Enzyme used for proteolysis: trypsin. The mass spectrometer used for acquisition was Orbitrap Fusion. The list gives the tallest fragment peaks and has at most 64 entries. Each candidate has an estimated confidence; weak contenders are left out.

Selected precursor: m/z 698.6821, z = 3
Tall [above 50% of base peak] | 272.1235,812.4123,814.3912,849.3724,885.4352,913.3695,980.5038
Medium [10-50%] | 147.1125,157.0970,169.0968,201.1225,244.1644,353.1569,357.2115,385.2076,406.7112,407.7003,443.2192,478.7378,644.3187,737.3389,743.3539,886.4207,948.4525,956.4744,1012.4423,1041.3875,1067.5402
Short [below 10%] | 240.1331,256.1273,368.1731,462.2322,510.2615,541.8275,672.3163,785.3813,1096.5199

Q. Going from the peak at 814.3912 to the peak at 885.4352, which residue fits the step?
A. The difference is 71.0440, which corresponds to alanine (A), residue mass 71.0371.

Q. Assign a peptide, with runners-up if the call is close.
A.
- KVDAEEAAAAASPAPAAAEEPK	0.99

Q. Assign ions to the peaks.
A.
147.1125,y(1)+
169.0968,int PA
240.1331,int APA
244.1644,y(2)+
256.1273,int ASP
406.7112,y(8)++
407.7003,b(8)++
443.2192,b(9)++
478.7378,b(10)++
644.3187,y(6)+
672.3163,b(6)+
743.3539,b(7)+
812.4123,y(8)+
814.3912,b(8)+
885.4352,b(9)+
956.4744,b(10)+
980.5038,y(10)+
1067.5402,y(11)+
1096.5199,b(12)-H2O+
Likely co-fragmented peptide: GVDIVGM(+15.99)SDM(+15.99)GGVK, charge 2, m/z 698.83; its peaks: b(2)+ 157.0970, b(3)+ 272.1235, b(4)+ 385.2076, y(9)+ 913.3695, y(10)+ 1012.4423